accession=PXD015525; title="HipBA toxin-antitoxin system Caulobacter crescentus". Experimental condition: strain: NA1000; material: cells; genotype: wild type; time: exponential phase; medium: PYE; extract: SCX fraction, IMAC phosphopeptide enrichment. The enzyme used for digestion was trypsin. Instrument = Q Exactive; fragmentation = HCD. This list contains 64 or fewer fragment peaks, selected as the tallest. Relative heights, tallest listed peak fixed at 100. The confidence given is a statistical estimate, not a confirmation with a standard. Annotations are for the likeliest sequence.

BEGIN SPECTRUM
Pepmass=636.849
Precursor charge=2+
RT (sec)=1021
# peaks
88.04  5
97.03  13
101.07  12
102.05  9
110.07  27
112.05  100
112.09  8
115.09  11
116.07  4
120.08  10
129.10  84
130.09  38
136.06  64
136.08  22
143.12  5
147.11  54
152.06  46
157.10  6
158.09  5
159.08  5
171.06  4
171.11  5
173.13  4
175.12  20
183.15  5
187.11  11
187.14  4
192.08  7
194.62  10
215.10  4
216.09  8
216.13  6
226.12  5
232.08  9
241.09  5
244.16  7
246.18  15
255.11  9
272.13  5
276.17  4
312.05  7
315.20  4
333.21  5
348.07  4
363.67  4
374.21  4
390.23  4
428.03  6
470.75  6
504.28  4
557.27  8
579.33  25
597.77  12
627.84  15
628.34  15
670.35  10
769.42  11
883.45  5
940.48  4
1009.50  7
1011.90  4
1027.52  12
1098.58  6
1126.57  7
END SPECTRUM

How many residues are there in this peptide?
It contains 12 residues.

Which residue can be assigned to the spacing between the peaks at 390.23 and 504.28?
The interval measures 114.05 and matches asparagine (N), residue mass 114.04.

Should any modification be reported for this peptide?
No reportable modification.

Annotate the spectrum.
147.11 -> y1 | 246.18 -> y2 | 333.21 -> y3 | 390.23 -> y4 | 504.28 -> y5 | 579.33 -> y11^2 | 272.13 -> b2 | 557.27 -> b5 | 670.35 -> b6 | 769.42 -> b7 | 883.45 -> b8 | 940.48 -> b9 | 470.75 -> b9^2 | 1027.52 -> b10 | 1126.57 -> b11 | 129.10 -> y1-H2O | 130.09 -> y1-NH3 | 315.20 -> y3-H2O | 255.11 -> b2-NH3 | 1009.50 -> b10-H2O | 88.04 -> a1 | 1098.58 -> a11 | 627.84 -> parent-H2O^2 | 628.34 -> parent-NH3^2 | 102.05 -> E immonium | 112.09 -> R-NH3 immonium

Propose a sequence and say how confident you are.
DRVGEIVNGSVK
How sure: high

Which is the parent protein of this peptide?
Transcription termination/antitermination protein NusA (nusA, A0A0H3C3M7), residues 142 to 153.

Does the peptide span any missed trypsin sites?
1 skipped, after R2.

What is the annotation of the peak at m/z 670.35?
m/z: 670.35 | Ion: b6 | Description: the first 6 residues (DRVGEI), charge 1+

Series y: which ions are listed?
y1, y2, y3, y4, y5 and y11.